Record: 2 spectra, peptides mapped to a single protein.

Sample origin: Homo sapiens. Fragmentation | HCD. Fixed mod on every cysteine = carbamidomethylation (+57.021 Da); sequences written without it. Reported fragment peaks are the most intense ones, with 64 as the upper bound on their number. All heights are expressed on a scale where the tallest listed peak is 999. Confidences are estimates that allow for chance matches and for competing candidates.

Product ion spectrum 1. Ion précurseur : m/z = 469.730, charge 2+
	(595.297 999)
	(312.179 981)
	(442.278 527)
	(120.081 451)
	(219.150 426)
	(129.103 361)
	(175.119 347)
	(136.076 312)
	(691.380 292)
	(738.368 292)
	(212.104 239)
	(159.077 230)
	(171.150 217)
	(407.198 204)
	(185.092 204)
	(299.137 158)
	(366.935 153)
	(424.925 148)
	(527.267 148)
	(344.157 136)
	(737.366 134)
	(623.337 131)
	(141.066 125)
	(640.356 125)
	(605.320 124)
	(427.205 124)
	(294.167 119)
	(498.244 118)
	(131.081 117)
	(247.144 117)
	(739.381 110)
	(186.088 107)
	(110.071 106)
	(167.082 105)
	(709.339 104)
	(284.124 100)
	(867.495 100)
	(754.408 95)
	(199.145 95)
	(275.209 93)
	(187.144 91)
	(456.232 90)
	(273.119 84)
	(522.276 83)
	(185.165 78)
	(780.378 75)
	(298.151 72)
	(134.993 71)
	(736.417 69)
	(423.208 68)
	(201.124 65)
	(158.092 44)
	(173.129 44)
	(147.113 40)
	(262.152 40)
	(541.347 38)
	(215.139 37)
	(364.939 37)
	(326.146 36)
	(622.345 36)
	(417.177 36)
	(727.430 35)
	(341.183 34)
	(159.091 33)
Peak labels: Imm-H at 110.071, a2 at 131.081, b2-H2O at 141.066, y1-NH3 at 158.092, b2 at 159.077, y1 at 175.119, b3-H2O at 212.104, int. SAN at 273.119, int. PAD at 284.124, y2-H2O at 294.167, y5²⁺ at 298.151, y2 at 312.179, b4-H2O at 326.146, b4 at 344.157, y3 at 427.205, y4 at 498.244, y5 at 595.297, y6 at 709.339, y7 at 780.378
Top candidate: ASANPADHR (strong)

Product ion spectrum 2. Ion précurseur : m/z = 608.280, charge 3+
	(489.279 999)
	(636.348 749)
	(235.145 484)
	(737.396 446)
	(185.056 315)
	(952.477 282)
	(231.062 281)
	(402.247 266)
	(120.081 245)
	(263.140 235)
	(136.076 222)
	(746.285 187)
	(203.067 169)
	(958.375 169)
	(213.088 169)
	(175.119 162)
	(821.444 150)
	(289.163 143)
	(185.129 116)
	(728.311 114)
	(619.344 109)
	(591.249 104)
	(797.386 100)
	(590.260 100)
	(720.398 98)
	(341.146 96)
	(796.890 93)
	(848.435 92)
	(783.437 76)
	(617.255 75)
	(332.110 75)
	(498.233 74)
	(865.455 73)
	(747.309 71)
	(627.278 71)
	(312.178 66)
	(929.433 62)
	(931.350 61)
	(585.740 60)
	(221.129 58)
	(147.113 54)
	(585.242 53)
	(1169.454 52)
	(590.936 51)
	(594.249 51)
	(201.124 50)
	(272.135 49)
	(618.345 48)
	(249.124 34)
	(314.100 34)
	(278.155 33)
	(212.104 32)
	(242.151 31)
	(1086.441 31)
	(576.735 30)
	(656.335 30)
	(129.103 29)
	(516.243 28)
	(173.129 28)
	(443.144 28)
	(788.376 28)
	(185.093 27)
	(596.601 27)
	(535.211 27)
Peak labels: Imm-F at 120.081, int. SL-CO at 173.129, y1 at 175.119, int. PD-CO at 185.093, int. SL at 201.124, a2 at 203.067, int. PD at 213.088, int. TF-CO at 221.129, b2 at 231.062, int. TF at 249.124, y2-NH3 at 272.135, y2 at 289.163, b3-H2O at 314.100, b3 at 332.110, int. PDQ at 341.146, y3 at 402.247, b4-H2O at 443.144, y4 at 489.279, int. REPD at 498.233, int. TERE at 516.243, b9-NH3²⁺ at 535.211, b10-H2O²⁺ at 585.242, b10-H2O²⁺ isotope at 585.740, b10²⁺ at 594.249, b5 at 617.255, y5 at 636.348, y6 at 737.396, y13-NH3²⁺ at 788.376, y13²⁺ at 796.890, y13²⁺ isotope at 797.386, y7-NH3 at 848.435, y7 at 865.455, b8 at 958.375, b9 at 1086.441
Top candidate: DDTEREPDQTFSLNR (very strong)

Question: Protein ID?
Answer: PITH domain-containing protein 1 (PITHD1, Q9GZP4).

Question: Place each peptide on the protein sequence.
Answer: DDTEREPDQTFSLNR (117-131), ASANPADHR (191-199).

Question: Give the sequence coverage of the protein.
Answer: Coverage by residue: 24 of 211 (11%).